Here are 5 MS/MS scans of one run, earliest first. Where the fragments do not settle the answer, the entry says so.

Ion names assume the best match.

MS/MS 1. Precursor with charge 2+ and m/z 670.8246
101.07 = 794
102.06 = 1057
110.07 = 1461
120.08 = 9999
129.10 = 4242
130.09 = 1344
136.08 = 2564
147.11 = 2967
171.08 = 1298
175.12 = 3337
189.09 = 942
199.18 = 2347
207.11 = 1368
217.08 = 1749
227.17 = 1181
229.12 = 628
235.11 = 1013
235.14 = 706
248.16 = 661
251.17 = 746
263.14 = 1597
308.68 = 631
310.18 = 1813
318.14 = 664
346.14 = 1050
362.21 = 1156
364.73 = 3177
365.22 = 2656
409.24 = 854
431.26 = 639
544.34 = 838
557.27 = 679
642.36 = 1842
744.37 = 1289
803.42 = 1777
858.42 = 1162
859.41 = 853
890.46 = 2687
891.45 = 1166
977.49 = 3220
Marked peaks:
- 147.11: y1 +K
- 431.26: y4 +NAV
- 544.34: y5 +L
- 803.42: y8 +GSD
- 890.46: y9 +S
- 977.49: y10 +S
- 217.08: b2 +N(deam)T
- 129.10: y1-H2O
- 130.09: y1-NH3
- 346.14: b3-H2O
- 189.09: a2
- 120.08: Imm-F
Suggested sequence: N(deam)TFSSGSDLNAVK
How sure: good
PTMs: deamidation on N1 | Molecular formula: C56H89N15O23 | Precursor mass error: +6.8 ppm | Cleavages seen: 7 of 12 | Protein: Ethylmalonyl-CoA decarboxylase (ECHDC1, Q9NTX5)

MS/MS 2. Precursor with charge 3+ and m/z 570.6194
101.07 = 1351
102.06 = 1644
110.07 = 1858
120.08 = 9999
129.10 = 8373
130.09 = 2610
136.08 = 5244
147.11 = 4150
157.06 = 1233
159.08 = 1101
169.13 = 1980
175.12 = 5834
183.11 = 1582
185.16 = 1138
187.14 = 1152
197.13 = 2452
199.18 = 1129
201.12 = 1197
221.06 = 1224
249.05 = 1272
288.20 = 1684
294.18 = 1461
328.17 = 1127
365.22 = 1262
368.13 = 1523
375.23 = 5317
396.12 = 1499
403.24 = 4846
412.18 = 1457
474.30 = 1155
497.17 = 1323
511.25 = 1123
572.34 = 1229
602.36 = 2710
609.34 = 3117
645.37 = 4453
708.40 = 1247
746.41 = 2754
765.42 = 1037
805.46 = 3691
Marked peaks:
- 147.11: y1 +K
- 294.18: y2 +F
- 365.22: y3 +A
- 183.11: y3(2+)
- 609.34: y5 +ML
- 708.40: y6 +V
- 805.46: y7 +P
- 403.24: y7(2+)
- 129.10: y1-H2O
- 130.09: y1-NH3
- 412.18: b4-H2O
- 511.25: b5-H2O
- 102.06: a1
- 159.08: a2
- 328.17: internal PVM
- 120.08: Imm-F
Suggested sequence: EGKDVN(deam)SSSPVMLAFK
How sure: good
PTMs: deamidation on N6 | Molecular formula: C74H120N18O26S | Precursor mass error: +1.3 ppm | Cleavages seen: 6 of 15 | Protein: Translin-associated protein X (TSNAX, Q99598)

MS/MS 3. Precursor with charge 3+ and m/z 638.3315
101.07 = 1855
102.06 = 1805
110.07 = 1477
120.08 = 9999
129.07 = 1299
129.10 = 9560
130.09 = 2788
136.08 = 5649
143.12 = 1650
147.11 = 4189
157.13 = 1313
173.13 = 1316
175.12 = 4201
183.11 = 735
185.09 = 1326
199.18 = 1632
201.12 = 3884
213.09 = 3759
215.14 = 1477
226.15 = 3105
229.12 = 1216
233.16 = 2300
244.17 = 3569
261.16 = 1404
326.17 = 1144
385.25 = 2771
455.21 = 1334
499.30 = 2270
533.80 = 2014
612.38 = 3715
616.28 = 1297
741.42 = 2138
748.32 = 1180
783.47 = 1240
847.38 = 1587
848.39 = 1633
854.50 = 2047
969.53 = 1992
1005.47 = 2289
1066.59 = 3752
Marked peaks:
- 175.12: y1 +R
- 385.25: y3 +PI
- 499.30: y4 +N
- 612.38: y5 +L
- 741.42: y6 +E
- 854.50: y7 +L
- 969.53: y8 +D
- 1066.59: y9 +P
- 533.80: y9(2+)
- 748.32: b6
- 847.38: b7 +V
- 616.28: b5-NH3
- 326.17: internal PDL
- 455.21: internal PDLE
- 102.06: Imm-E
- 120.08: Imm-F
- 848.39: b7 isotope
Suggested sequence: KENFNN(deam)VPDLELNPIR
How sure: tentative
Also possible: KENFN(deam)NVPDLELNPIR, speculative; KEN(deam)FNNVPDLELNPIR, speculative
Too few site-determining ions to place the modification firmly.
Protein: Calcineurin B homologous protein 3 (TESC, Q96BS2)

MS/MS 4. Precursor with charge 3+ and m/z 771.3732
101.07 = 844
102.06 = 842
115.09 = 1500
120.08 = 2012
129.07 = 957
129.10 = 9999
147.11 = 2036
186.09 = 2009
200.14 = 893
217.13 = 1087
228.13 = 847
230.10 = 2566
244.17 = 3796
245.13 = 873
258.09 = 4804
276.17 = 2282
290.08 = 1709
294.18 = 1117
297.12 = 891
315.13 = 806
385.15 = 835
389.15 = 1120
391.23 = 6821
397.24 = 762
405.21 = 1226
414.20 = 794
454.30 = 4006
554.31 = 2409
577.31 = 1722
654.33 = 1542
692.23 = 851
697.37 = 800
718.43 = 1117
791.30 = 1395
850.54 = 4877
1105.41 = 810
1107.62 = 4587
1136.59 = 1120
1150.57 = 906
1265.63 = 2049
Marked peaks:
- 147.11: y1 +K
- 244.17: y2 +P
- 454.30: y4 +PL
- 850.54: y8
- 1107.62: y10 +PC(cam)
- 554.31: y10(2+)
- 290.08: b2 +EC(cam)
- 692.23: b5 +IC(cam)E
- 791.30: b6 +V
- 129.10: y1-H2O
- 385.15: b3-H2O
- 102.06: a1
- 389.15: internal C(cam)EV
- 397.24: internal PSLV
- 654.33: internal PC(cam)PSLV
Suggested sequence: EC(cam)IC(cam)EVEGQ(deam)VPC(cam)PSLVPLPK
How sure: tentative
Also possible: EC(cam)IC(cam)EVEGQVPC(cam)PSLVPLPK as its M+1 isotope, tentative
The 1 Da shift has two readings: isotope or deamidation.
Protein: Small ribosomal subunit protein mS25 (MRPS25, P82663)

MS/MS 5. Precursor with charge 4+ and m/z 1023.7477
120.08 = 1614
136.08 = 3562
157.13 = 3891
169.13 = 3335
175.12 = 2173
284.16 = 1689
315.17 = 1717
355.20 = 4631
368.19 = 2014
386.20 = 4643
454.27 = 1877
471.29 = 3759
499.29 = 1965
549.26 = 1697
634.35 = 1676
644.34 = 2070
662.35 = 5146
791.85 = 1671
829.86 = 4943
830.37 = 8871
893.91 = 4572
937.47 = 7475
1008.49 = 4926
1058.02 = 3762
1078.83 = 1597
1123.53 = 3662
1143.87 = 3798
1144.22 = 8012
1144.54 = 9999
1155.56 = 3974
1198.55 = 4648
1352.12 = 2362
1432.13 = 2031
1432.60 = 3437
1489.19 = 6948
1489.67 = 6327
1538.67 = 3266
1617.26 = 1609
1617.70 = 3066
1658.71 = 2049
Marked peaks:
- 175.12: y1 +R
- 830.37: y8
- 1658.71: y16
- 829.86: y16(2+)
- 893.91: y17(2+) +K
- 1352.12: y25(2+)
- 1432.13: y26(2+) +C(cam)
- 1617.26: y30(2+)
- 1143.87: y32(3+) +PV
- 386.20: b5
- 499.29: b6 +L
- 662.35: b7 +Y
- 368.19: b5-H2O
- 644.34: b7-H2O
- 157.13: a2
- 471.29: a6
- 634.35: a7
- 284.16: internal PVS
- 315.17: internal LSGG
- 355.20: internal PVSA
- 136.08: Imm-Y
Suggested sequence: ALSGGLYPVSAVLC(cam)DDDIMLTIKPGEHGSTYGGNPLGC(cam)R as its M+1 isotope
How sure: tentative

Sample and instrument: Species sampled: Homo sapiens. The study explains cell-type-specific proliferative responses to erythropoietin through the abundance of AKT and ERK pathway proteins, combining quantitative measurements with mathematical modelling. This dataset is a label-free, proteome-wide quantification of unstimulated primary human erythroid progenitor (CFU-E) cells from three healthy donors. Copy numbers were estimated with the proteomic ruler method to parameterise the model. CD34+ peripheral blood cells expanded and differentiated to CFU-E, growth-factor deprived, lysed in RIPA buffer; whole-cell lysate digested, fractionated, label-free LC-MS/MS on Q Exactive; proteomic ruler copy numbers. Conditions of this sample: strain: primary erythroid progenitor (CFU-E) cells; material: whole cell lysate; clinical group: healthy donor; treatment: unstimulated, growth factor deprived; method: label-free LC-MS/MS, Q Exactive. Protein cleavage by trypsin. Fragmented by HCD.